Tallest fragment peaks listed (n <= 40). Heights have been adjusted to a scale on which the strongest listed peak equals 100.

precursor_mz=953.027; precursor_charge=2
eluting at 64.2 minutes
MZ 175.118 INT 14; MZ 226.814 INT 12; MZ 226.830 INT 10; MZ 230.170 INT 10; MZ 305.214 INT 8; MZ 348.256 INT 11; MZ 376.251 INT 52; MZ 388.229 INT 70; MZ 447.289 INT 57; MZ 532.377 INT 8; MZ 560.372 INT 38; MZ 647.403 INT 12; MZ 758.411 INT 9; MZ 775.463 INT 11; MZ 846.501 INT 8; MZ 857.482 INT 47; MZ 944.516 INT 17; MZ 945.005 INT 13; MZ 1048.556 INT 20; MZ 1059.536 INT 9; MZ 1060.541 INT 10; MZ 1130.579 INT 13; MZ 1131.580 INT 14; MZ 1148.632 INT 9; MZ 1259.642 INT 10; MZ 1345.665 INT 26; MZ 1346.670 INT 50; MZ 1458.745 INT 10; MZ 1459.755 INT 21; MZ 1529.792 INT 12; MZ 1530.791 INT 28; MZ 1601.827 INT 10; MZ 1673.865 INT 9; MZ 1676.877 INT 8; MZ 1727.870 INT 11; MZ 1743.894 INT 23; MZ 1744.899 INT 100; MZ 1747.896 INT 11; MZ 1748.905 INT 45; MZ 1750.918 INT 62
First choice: [+304.2071]-AAISQASDVAALDNVR
Estimated probability: 0.90
Explained intensity: 52%
Backbone bonds with an ion: 10 of 15
Peak labels:
MZ 175.118 INT 14 [y1]; MZ 226.814 INT 12 [?]; MZ 226.830 INT 10 [?]; MZ 230.170 INT 10 [?]; MZ 305.214 INT 8 [cleaved tag]; MZ 348.256 INT 11 [a1]; MZ 376.251 INT 52 [b1]; MZ 388.229 INT 70 [y3]; MZ 447.289 INT 57 [b2]; MZ 532.377 INT 8 [a3]; MZ 560.372 INT 38 [b3]; MZ 647.403 INT 12 [b4]; MZ 758.411 INT 9 [y7]; MZ 775.463 INT 11 [b5]; MZ 846.501 INT 8 [b6]; MZ 857.482 INT 47 [y8]; MZ 944.516 INT 17 [precursor-NH3^2+]; MZ 945.005 INT 13 [?]; MZ 1048.556 INT 20 [b8]; MZ 1059.536 INT 9 [y10]; MZ 1060.541 INT 10 [y10 isotope]; MZ 1130.579 INT 13 [y11]; MZ 1131.580 INT 14 [y11 isotope]; MZ 1148.632 INT 9 [?]; MZ 1259.642 INT 10 [?]; MZ 1345.665 INT 26 [y13]; MZ 1346.670 INT 50 [?]; MZ 1458.745 INT 10 [y14]; MZ 1459.755 INT 21 [?]; MZ 1529.792 INT 12 [y15]; MZ 1530.791 INT 28 [?]; MZ 1601.827 INT 10 [?]; MZ 1673.865 INT 9 [?]; MZ 1676.877 INT 8 [?]; MZ 1727.870 INT 11 [?]; MZ 1743.894 INT 23 [?]; MZ 1744.899 INT 100 [?]; MZ 1747.896 INT 11 [?]; MZ 1748.905 INT 45 [?]; MZ 1750.918 INT 62 [?]

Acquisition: Protein cleavage by trypsin. Spectrometer: Orbitrap Fusion Lumos.